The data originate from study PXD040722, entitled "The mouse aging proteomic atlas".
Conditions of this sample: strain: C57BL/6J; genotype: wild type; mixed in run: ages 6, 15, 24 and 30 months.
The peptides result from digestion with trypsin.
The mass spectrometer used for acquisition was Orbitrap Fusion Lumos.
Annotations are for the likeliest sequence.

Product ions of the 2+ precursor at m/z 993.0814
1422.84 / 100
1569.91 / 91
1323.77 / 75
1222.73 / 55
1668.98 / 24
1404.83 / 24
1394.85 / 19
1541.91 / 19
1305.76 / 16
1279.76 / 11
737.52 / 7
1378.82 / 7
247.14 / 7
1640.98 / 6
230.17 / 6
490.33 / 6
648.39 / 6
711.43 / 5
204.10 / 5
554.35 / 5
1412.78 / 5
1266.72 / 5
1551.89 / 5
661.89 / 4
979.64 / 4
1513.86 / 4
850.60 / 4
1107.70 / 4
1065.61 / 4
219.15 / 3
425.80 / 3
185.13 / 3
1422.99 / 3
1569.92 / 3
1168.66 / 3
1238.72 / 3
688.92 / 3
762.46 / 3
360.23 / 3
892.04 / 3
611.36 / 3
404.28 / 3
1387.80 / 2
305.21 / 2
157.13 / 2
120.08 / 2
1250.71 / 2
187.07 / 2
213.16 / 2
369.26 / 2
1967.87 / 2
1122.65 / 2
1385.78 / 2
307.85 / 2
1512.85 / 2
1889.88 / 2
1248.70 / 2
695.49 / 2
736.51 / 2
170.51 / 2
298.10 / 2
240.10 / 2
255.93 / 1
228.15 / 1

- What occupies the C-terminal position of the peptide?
  N (asparagine).

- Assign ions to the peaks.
  * 204.10 = y2 +AN
* 737.52 = b1 +[TMTpro]-K[TMTpro]
* 850.60 = b2 +L
* 979.64 = b3 +E
* 1107.70 = b4 +Q
* 1222.73 = b5 +D
* 1323.77 = b6 +T
* 1422.84 = b7 +V
* 1569.91 = b8 +F
* 1668.98 = b9 +V
* 187.07 = y2-NH3
* 1305.76 = b6-H2O
* 1404.83 = b7-H2O
* 1551.89 = b8-H2O
* 1394.85 = a7
* 1541.91 = a8
* 1640.98 = a9
* 157.13 = int. LA-CO
* 185.13 = int. LA
* 213.16 = int. VL
* 219.15 = int. VF-CO
* 247.14 = int. VF
* 360.23 = int. FVL
* 120.08 = immonium F
* 305.21 = intact tag

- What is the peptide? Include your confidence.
  [TMTpro]-K[TMTpro]LEQDTVFVLAN
Estimated probability: 99%
Not ruled out: none close

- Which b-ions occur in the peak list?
  b1, b2, b3, b4, b5, b6, b7, b8 and b9.

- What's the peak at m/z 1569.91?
  Peak at m/z 1569.91, assigned b8: the first 8 residues (KLEQDTVF), charge 1+.

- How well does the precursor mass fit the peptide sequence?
  The calculated m/z is 993.0818, so the error is -0.4 ppm.

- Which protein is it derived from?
  Alpha-1-antitrypsin 1-5 (Serpina1e, Q00898), residues 193 to 204.